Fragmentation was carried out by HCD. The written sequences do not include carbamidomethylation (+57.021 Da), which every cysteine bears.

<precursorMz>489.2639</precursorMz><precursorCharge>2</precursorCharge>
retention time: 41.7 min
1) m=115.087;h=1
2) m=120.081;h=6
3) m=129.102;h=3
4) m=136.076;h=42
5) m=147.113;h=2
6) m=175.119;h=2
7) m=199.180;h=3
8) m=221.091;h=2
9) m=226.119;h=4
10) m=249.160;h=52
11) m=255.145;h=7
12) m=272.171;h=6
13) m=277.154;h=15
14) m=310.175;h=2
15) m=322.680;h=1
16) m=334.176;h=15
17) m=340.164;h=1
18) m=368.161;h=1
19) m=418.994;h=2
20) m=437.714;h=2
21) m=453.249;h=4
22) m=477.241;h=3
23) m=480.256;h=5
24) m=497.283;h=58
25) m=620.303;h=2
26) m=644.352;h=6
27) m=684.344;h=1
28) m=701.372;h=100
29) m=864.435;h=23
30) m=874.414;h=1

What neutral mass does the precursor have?
976.513 Da, obtained as 2 × (m/z − 1.00728).

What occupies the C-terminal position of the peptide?
Arginine [R].

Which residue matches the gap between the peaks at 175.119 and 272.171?
The spacing comes out at 97.052. That corresponds to proline (P), residue mass 97.053.

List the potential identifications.
LYGFPQPR
Chance of being right: 0.99

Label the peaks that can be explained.
| m/z | ion |
|---|---|
| 120.081 | Imm-F |
| 136.076 | Imm-Y |
| 175.119 | y1 |
| 221.091 | internal YG |
| 226.119 | internal PQ |
| 249.160 | a2 |
| 255.145 | y2-NH3 |
| 272.171 | y2 |
| 277.154 | b2 |
| 322.680 | y5^2 |
| 334.176 | b3 |
| 368.161 | internal YGF |
| 480.256 | precursor-H2O^2 |
| 497.283 | y4 |
| 644.352 | y5 |
| 684.344 | y6-NH3 |
| 701.372 | y6 |
| 864.435 | y7 |